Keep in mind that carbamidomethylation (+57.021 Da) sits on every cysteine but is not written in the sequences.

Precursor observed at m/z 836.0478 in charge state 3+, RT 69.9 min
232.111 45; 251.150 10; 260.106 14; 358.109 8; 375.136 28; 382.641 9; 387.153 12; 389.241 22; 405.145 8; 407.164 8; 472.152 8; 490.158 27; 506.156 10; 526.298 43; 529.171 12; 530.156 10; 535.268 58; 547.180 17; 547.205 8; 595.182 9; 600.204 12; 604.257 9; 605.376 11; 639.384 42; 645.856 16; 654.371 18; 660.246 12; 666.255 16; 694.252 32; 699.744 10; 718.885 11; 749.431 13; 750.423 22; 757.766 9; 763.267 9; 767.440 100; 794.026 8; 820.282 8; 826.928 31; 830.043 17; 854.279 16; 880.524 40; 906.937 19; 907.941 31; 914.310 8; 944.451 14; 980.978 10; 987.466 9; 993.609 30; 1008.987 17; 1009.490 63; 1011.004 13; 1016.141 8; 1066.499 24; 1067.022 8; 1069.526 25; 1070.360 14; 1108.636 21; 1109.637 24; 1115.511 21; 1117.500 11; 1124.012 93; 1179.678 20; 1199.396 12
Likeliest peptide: CVDDGFCSEEQADLIQLHVE[Methyl]K (strong, 85%)
Modified residues: methylation on E20
Mass error: +2.5 ppm
Explained intensity: 69%
Backbone bonds with an ion: 16 of 20
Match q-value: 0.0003
Measured neutral mass: 2505.122 Da
Order not shown by the fragments: C1-V2, S8-E9, V19-K21
What each peak is:
* 767.440 = y6
* 1124.012 = y19²⁺
* 232.111 = a2
* 526.298 = y4
* 639.384 = y5
* 880.524 = y7
* 694.252 = b6
* 826.928 = y14²⁺
* 993.609 = y8
* 375.136 = b3
* 490.158 = b4
* 1109.637 = y9 M+1
* 1066.499 = y18²⁺
* 750.423 = y6-NH3
* 389.241 = y3
* 1108.636 = y9
* 1115.511 = y19-NH3²⁺
* 1179.678 = y10
* 906.937 = y15²⁺
* 654.371 = y11²⁺
* 547.180 = b5
* 1008.987 = y17²⁺
* 830.043 = parent-H2O³⁺
* 666.255 = a6
* 645.856 = y11-NH3²⁺
* 854.279 = b7
* 1070.360 = b9
* 260.106 = b2
* 749.431 = y6-H2O
* 1199.396 = b10
* 387.153 = int(EEQ)
* 529.171 = b5-H2O
* 718.885 = y12²⁺
* 506.156 = int(CSEE)
* 251.150 = int(LH)
* 472.152 = b4-H2O

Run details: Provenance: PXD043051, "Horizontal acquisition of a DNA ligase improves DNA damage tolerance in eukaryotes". Sample organism: Adineta vaga. Sample details: material: whole animal soluble protein extract. Digestion was done with trypsin. Spectra were acquired on timsTOF Pro.